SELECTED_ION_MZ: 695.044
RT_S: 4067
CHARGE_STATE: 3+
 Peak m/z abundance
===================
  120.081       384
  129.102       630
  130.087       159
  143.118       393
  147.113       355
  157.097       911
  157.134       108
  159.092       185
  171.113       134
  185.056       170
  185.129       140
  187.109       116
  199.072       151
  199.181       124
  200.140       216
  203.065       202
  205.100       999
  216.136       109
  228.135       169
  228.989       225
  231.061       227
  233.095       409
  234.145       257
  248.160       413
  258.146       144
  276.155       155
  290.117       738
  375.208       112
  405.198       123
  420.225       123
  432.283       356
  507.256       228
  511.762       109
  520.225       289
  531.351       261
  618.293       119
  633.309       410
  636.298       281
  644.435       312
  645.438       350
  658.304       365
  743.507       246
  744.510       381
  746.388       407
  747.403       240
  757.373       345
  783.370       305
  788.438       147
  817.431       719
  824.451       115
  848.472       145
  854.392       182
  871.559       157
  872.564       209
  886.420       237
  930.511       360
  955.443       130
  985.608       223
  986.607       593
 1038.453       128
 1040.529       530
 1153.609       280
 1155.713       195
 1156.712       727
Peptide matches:
- NLKPLEESEIIAIIDEEK (0.99)
Elemental formula: C92H155N21O33; Calculated mass: 2082.1096 Da; Matched intensity: 28%; Cleavages seen: 11 of 17; Neutral mass: 2082.110 Da; Residues the ladder does not order: N1-L2, K3-E7, S8-E9
Annotation: 147.113 y1 | 276.155 y2 | 405.198 y3 | 520.225 y4 | 633.309 y5 | 746.388 y6 | 817.431 y7 | 930.511 y8 | 228.135 b2 | 824.451 b7 | 1040.529 b9 | 1153.609 b10 | 129.102 y1-H2O | 130.087 y1-NH3 | 258.146 y2-H2O | 511.762 b9-H2O++ | 200.140 a2
Looks chimeric with: TMGLNQVIVAITK, 2+, precursor 694.40. Ions: 233.095 b2 | 248.160 y2 | 290.117 b3 | 432.283 y4 | 531.351 y5 | 644.435 y6 | 743.507 y7 | 871.559 y8 | 985.608 y9 | 1155.713 y11

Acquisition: Sample conditions: organism: Metallosphaera javensis; material: whole cells; treatment: none (host monoculture). Protease for the digest: trypsin. Spectra were recorded on Orbitrap Exploris 480 using HCD fragmentation.